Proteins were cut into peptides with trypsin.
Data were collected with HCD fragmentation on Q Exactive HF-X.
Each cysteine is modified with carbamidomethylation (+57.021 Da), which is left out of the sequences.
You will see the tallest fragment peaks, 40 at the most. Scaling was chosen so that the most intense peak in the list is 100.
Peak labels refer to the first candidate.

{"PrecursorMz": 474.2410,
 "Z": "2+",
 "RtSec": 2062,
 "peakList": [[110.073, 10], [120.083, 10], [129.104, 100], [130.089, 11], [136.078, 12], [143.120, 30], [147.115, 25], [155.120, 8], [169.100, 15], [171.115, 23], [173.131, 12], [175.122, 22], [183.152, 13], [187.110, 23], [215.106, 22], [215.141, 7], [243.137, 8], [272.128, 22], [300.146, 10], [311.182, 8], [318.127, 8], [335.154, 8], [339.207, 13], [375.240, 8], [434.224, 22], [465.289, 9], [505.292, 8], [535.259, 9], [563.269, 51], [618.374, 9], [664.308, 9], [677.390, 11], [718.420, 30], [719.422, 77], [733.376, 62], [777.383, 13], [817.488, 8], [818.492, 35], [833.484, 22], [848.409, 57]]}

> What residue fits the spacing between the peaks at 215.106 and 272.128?
The spacing comes out at 57.022. That corresponds to glycine (G), residue mass 57.021.

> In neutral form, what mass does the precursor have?
It comes to 946.467 Da, via (m/z − 1.00728) × 2.

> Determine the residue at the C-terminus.
Arginine (R)

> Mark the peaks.
y1 175.122
a2 187.110
b2 215.106
b3 272.128
y2-NH3 318.127
y2 335.154
y3 434.224
y4 563.269
y6 733.376
y7 848.409

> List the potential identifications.
VDGLEVCR [high]